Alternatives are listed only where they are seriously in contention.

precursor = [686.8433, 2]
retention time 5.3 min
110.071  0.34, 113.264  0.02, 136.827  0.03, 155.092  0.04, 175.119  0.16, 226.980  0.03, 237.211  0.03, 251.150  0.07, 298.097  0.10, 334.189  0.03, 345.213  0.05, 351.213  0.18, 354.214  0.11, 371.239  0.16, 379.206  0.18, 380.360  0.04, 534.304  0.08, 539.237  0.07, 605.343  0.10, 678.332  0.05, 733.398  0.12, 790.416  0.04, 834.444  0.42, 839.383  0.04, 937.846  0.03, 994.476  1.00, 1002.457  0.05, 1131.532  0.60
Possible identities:
1. AGLHC(cam)TQAYPVR - confident, 99%
PTMs: carbamidomethylation on C5
Share of listed intensity explained: 92%
Cleavages seen: 8 of 11
Measured neutral mass: 1371.672 Da
Interpreted peaks: 175.12 is y_1, 371.24 is y_3, 534.30 is y_4, 605.34 is y_5, 733.40 is y_6, 834.44 is y_7, 994.48 is y_8, 1131.53 is y_9, 379.21 is b_4, 539.24 is b_5, 839.38 is b_8, 1002.46 is b_9, 354.21 is y_3-NH3, 351.21 is a_4, 678.33 is precursor-NH3²⁺, 251.15 is internal LH, 298.10 is internal HC(cam), 110.07 is imm H

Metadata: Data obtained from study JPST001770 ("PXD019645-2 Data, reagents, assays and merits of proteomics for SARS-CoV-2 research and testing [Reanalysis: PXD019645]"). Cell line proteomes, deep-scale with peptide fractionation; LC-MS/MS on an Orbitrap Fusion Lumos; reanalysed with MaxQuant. Enzyme: trypsin. Spectrometer: Orbitrap Fusion Lumos.